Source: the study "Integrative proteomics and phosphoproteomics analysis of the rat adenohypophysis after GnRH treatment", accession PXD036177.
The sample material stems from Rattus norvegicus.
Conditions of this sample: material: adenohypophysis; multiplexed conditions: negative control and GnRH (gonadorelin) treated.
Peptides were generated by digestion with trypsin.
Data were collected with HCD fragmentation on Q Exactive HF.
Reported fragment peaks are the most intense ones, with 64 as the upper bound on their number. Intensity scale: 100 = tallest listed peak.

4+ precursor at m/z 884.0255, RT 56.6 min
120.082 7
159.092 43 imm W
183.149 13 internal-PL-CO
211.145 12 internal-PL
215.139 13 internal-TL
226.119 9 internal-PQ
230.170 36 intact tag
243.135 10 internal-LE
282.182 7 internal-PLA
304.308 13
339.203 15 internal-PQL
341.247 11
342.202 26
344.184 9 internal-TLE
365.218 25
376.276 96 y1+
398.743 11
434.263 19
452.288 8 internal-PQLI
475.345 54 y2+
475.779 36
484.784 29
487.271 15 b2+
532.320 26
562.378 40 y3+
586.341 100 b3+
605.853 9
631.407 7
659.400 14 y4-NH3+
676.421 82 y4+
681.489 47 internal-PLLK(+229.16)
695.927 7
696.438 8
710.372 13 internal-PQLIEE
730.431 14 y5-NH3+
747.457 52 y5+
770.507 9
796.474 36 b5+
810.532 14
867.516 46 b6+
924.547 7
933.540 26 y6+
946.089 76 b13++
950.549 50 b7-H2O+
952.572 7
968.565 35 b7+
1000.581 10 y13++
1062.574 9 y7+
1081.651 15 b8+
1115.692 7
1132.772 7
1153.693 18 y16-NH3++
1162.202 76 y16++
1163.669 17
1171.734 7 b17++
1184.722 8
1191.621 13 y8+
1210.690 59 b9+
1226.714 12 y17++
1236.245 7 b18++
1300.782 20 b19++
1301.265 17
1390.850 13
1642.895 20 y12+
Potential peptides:
* (+229.16)-QEVPLATLEPLLK(+229.16)PQLIEEWANSVK(+229.16) [99%]
Modifications: a TMT 6/10/11-plex tag on the N-terminus, a TMT 6/10/11-plex tag on K13 and a TMT 6/10/11-plex tag on K25 | Theoretical neutral mass: 3532.0525 Da | Error: +5.8 ppm | Matched intensity: 78% | Bonds covered: 17 of 24 | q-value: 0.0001 | Species: Rattus norvegicus | Order not shown by the fragments: Q1-E2, P4-L5, P10-L12, P14-I17